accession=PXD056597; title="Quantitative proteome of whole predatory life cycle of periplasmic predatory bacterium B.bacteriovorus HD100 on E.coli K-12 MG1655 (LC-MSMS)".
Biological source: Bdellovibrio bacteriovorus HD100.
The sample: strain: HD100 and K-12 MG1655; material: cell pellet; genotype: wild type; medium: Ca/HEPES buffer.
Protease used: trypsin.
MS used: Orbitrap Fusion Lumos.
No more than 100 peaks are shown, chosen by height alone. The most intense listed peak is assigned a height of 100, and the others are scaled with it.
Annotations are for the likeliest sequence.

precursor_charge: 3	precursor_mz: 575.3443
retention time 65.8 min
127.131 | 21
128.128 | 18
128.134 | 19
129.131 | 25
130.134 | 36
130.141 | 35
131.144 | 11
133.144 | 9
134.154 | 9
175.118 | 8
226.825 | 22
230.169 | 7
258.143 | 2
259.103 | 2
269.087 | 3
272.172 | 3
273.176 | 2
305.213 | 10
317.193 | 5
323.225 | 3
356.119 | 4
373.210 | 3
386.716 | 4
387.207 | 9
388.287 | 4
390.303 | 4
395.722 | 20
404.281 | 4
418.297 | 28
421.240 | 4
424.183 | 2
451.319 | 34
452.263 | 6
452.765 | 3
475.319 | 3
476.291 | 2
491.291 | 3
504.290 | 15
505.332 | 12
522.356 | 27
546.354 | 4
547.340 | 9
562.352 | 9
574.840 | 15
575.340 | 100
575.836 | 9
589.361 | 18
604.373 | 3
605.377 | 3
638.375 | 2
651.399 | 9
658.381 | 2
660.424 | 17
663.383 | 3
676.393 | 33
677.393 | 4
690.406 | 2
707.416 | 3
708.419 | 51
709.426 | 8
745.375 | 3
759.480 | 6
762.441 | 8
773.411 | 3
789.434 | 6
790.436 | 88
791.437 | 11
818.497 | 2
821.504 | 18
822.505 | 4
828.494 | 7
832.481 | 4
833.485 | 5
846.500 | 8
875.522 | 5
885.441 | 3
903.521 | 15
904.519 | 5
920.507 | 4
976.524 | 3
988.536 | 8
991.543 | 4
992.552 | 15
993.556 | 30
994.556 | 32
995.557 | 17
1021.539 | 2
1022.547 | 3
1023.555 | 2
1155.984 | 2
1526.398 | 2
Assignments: [(451.319, "y1+ +K(+304.21)"), (522.356, "y2+ +A"), (651.399, "y3+ +E"), (708.419, "y4+ +G"), (821.504, "y5+ +L"), (418.297, "b1+ +(+304.21)-I"), (505.332, "b2+ +S"), (562.352, "b3+ +G"), (676.393, "b4+ +N"), (790.436, "b5+ +N"), (903.521, "b6+ +I"), (690.406, "y4-H2O+"), (658.381, "b4-H2O+"), (773.411, "b5-NH3+"), (390.303, "a1+"), (762.441, "a5+"), (875.522, "a6+"), (575.340, "p+++"), (259.103, "int. SGN"), (305.213, "tag ion"), (127.131, "tag reporter"), (128.128, "tag reporter"), (128.134, "tag reporter"), (129.131, "tag reporter"), (130.134, "tag reporter"), (130.141, "tag reporter"), (131.144, "tag reporter"), (133.144, "tag reporter"), (134.154, "tag reporter"), (677.393, "b4+ iso1"), (709.426, "y4+ iso1"), (791.437, "b5+ iso1"), (822.505, "y5+ iso1"), (904.519, "b6+ iso1")]
Peptide call: (+304.21)-ISGNNILGEAK(+304.21), confident, 99%
Matched intensity: 63%; Bonds covered: 10 of 10; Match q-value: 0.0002